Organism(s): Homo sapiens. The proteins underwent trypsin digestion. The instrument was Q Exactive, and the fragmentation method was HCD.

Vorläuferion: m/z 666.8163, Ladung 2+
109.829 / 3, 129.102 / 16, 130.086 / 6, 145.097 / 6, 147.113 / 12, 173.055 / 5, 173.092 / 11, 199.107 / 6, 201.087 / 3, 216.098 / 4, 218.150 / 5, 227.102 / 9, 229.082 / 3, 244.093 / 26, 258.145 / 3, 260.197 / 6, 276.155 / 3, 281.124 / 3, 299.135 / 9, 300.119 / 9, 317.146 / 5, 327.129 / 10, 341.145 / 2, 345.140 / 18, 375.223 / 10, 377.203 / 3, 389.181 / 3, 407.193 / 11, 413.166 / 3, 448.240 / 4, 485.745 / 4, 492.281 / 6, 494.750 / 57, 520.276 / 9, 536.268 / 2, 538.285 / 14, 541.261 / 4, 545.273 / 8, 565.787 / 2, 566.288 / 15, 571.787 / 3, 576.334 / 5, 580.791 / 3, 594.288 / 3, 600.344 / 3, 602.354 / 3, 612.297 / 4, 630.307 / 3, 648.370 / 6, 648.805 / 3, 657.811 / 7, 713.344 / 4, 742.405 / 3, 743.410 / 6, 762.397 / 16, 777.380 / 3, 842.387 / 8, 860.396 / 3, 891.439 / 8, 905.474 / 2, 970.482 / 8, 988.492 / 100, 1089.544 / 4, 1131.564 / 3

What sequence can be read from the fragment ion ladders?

The precursor is at m/z 666.8163, its charge is 2+, and its neutral mass is 1331.618 Da.

y series, read from the C-terminus, beginning at water plus a proton (19.018):
y1 147.113: +128.095 = K
y2 276.155: +129.042 = E
y3 377.203: +101.048 = T
y4 448.240: +71.037 = A
y5 576.334: +128.094 = K
y 762.397: +186.063 = a mass that would fit W, or A + D, or E + G
y 891.439: +129.042 = E
y 988.492: +97.053 = P
y 1089.544: +101.052 = T
Spacing between the final y ion and MH+: 243.08 = a mass that would fit D + Q, or E + N, or G + W

Reading the b ions from the N-terminus, with a proton (1.007) as the start:
b2 173.055: +172.048 = a mass that would fit D + G
b3 244.093: +71.038 = A
b4 345.140: +101.047 = T

Combined: [gap 172.048]ATPE[gap 186.063]KATEK. These steps give only the mass of each gap.

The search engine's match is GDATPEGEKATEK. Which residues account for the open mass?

172.048 Da is GD, whose residues add up to 172.048.
186.063 Da is GE, whose residues add up to 186.064.
Total: 1331.620 Da calculated, 1331.618 Da from the precursor.

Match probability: 99%
Annotated peaks: 988.492 -> y9, 494.750 -> y9^2, 244.093 -> b3, 345.140 -> b4, 129.102 -> y1-H2O, 762.397 -> y7, 147.113 -> y1, 173.092 -> int. AT, 327.129 -> b4-H2O, 227.102 -> int. PE, 545.273 -> y10^2, 970.482 -> y9-H2O, 891.439 -> y8, 657.811 -> precursor-H2O^2, 199.107 -> int. TP, 145.097 -> int. AT-CO, 130.086 -> y1-NH3, 173.055 -> b2, 576.334 -> y5, 317.146 -> a4, 541.261 -> int. PEGEK, 485.745 -> y9-H2O^2, 216.098 -> a3, 1089.544 -> y10, 612.297 -> int. PEGEKA, 448.240 -> y4, 580.791 -> y11^2, 258.145 -> y2-H2O, 571.787 -> y11-H2O^2, 413.166 -> int. PEGE, 377.203 -> y3, 276.155 -> y2, 536.268 -> y10-H2O^2